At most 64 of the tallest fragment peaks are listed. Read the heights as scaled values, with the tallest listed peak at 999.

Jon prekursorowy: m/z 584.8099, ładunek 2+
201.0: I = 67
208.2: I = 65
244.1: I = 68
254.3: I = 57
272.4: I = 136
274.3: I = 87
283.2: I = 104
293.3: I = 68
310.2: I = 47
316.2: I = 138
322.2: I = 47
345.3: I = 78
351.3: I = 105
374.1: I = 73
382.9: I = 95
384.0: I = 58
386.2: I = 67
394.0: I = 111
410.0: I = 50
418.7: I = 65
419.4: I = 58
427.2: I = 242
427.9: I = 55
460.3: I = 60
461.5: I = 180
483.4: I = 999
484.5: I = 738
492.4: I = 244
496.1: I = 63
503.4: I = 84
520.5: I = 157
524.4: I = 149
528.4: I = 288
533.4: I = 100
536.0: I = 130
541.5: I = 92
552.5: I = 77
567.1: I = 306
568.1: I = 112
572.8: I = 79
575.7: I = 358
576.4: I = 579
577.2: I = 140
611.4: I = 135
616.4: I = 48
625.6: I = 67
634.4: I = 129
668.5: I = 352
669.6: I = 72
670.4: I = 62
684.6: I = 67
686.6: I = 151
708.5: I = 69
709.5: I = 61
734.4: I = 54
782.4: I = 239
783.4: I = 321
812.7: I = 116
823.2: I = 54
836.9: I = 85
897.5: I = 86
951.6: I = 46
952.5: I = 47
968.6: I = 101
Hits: {"LSDANGKPNPR": 0.99}
Molecular formula: C48H81N17O17; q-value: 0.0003; Protein: LysM peptidoglycan-binding domain-containing protein (GFL91_11110, A0A8I2KGJ3); Organism: Rhizobium leguminosarum; Measured neutral mass: 1167.605 Da; Order not shown by the fragments: P10-R11
Fragment annotation: 272.4: y(2), 386.2: y(3), 483.4: y(4), 611.4: y(5), 668.5: y(6), 782.4: y(7), 968.6: y(9), 528.4: y(10)^2, 316.2: b(3), 686.6: b(7), 783.4: b(8), 897.5: b(9), 254.3: y(2)-H2O, 951.6: y(9)-NH3, 575.7: precursor-H2O^2, 669.6: y(6) 13C

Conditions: Recorded for this sample: material: root nodule bacteroids. Cleaved with trypsin. These are CID spectra acquired on LTQ Orbitrap. Expect fragment mass errors of up to 0.5 m/z.